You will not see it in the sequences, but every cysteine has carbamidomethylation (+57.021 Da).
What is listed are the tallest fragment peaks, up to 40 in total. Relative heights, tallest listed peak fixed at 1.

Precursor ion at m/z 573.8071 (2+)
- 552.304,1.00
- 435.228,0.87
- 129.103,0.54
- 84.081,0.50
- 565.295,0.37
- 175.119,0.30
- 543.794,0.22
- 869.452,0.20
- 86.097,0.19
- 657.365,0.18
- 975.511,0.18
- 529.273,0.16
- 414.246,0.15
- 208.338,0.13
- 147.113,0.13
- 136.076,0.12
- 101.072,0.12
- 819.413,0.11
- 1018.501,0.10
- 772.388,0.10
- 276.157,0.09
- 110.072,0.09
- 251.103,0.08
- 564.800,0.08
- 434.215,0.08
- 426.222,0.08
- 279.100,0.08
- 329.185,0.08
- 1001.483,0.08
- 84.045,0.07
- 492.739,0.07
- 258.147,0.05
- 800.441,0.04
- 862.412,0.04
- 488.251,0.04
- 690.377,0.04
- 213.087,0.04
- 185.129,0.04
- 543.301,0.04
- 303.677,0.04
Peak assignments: no assignments
Putative peptide: unassigned
Observed mass: 1145.600 Da

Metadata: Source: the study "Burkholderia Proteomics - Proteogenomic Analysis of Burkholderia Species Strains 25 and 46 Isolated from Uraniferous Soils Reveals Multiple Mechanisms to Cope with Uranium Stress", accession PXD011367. Organism: Burkholderia sp. H5.7(2011). Recorded for this sample: strain: SRS-46; genome: SAMN08567954; material: cells; treatment: uranyl nitrate; dose: 1000 µM uranium; time: 1 day; medium: 4 M medium with 0.04% yeast extract. Proteins were digested with trypsin. Measured on Q Exactive.